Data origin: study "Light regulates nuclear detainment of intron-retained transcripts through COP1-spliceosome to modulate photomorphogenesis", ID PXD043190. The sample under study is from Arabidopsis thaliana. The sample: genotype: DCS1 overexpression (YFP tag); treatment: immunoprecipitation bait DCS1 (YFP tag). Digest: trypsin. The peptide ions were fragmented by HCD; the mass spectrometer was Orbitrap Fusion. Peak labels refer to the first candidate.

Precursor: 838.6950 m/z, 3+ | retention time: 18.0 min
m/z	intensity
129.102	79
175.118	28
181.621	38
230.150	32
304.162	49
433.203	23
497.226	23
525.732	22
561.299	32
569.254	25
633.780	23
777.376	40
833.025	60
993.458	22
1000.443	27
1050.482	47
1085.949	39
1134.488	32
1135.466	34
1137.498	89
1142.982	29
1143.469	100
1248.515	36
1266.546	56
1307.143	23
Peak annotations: 175.12 -> y1 | 304.16 -> y2 | 433.20 -> y3 | 561.30 -> y4 | 777.38 -> y6 | 993.46 -> y8 | 497.23 -> y8++ | 1050.48 -> y9 | 525.73 -> y9++ | 1137.50 -> y10 | 569.25 -> y10++ | 1266.55 -> y11 | 633.78 -> y11++ | 1142.98 -> y22++ | 230.15 -> b2 | 1135.47 -> b12 | 1248.52 -> b13 | 833.03 -> precursor-NH3+++
Ranked matches:
  TKDGNDSGSESGLESGSESEKEER (confidence 90%)
Mods: none
Formula: C96H156N30O49
Calculated mass: 2513.0637 Da
Explained intensity: 66%
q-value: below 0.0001
Observed mass: 2513.063 Da